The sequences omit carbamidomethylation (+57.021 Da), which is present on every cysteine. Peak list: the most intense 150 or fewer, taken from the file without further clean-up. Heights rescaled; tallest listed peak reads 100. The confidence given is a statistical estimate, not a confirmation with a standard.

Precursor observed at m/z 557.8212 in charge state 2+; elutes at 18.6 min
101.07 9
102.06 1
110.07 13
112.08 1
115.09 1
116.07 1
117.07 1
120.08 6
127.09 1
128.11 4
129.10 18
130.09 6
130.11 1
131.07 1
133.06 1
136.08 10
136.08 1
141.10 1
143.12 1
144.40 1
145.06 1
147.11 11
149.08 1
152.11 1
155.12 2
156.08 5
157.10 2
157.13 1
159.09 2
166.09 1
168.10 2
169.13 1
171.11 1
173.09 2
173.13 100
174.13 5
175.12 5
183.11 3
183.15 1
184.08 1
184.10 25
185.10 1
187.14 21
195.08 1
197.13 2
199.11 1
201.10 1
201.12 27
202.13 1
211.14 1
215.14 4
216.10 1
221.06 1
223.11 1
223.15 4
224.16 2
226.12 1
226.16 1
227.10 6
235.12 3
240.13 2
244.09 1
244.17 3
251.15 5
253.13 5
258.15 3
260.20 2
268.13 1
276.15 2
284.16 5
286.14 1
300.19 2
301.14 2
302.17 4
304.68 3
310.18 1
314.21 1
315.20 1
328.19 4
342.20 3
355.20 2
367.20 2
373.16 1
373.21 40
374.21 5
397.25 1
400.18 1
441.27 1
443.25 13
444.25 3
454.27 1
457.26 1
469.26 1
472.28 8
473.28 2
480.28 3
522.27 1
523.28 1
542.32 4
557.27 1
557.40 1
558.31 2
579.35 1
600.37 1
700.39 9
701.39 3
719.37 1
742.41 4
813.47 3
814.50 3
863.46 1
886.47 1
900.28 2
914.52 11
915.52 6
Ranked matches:
1. TVTIK[+100.0160]VPEK, 0.99
Modified residues: succinylation on K5
Mass error: -0.3 ppm
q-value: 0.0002
Protein match: Aldehyde dehydrogenase X, mitochondrial (Aldh1b1, Q9CZS1)
Observed mass: 1113.628 Da
Fragment ions:
a2: 173.13
y3: 373.21
b2: 201.12
int. TI-CO: 187.14
y1-H2O: 129.10
int. TIK[+100.0160]: 443.25
y7: 914.52
y1: 147.11
y5: 700.39
y4: 472.28
y7+i: 915.52
y1-NH3: 130.09
int. PE: 227.10
b3-H2O: 284.16
y3+i: 374.21
a2+i: 174.13
int. VTIK[+100.0160]: 542.32
b3: 302.17
int. K[+100.0160]V: 328.19
int. TI: 215.14
int. IK[+100.0160]: 342.20
y6: 813.47
int. TIK[+100.0160]+i: 444.25
y5+i: 701.39
y2-H2O: 258.15
b2-H2O: 183.11
y2: 276.15
int. K[+100.0160]V-CO: 300.19
int. VP: 197.13
y4+i: 473.28
y3-H2O: 355.20
int. PE-CO: 199.11
b2+i: 202.13
int. VP-CO: 169.13
b4-H2O: 397.25
int. VTI: 314.21
y4-H2O: 454.27
E immonium: 102.06
int. IK[+100.0160]V: 441.27
y1-H2O+i: 130.11

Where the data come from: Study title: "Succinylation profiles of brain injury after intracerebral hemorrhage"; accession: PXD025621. The sample is from Mus musculus. Sample conditions: strain: C57BL/6; material: brain tissue; treatment: sham (saline injection); time: 3 days after surgery; extract: succinyllysine-enriched peptides. For digestion, trypsin was used. Recorded with HCD fragmentation (instrument: Q Exactive HF).